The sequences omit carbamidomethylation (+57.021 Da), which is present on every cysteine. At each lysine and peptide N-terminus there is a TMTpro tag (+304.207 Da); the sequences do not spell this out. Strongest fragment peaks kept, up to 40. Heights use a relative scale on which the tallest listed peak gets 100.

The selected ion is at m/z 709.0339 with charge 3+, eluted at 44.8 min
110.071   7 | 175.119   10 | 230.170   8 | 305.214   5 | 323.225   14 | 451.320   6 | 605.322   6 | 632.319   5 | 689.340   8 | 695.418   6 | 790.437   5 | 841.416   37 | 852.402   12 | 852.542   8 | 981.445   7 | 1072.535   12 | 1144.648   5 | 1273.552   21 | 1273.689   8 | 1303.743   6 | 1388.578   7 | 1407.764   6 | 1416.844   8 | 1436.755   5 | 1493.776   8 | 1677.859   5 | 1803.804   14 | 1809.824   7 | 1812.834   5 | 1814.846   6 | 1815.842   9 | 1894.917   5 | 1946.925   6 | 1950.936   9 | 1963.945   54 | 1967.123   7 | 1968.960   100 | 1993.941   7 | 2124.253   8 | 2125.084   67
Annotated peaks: 175.119 y1, 632.319 y5, 689.340 y6, 852.402 y7, 981.445 y8, 1273.552 y10, 1388.578 y11, 852.542 b2, 1144.648 b4, 1273.689 b5, 1436.755 b6, 1493.776 b7, 1677.859 b9, 2125.084 parent, 305.214 intact tag
Top candidate: KDYEEYGPSICR, 0.99
Modifications: only the fixed ones; Mass error: -0.4 ppm; Share of listed intensity explained: 34%; Cleavages seen: 8 of 11; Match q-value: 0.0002; Protein match: Actin related protein 3B (Actr3b, A0ABK0LJX9); Residues: 442-453; Protein's organism: Rattus norvegicus; Measured neutral mass: 2124.080 Da

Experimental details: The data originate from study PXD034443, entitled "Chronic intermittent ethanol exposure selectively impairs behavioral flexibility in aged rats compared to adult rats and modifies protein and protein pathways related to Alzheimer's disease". This sample is of Rattus norvegicus origin. Recorded for this sample: material: hippocampus; time: young adult (8 weeks old at start); tmt mix: ethanol gavage and water gavage rats; fraction: 24. The proteins were cleaved with trypsin. Tandem mass spectra were obtained on Q Exactive HF.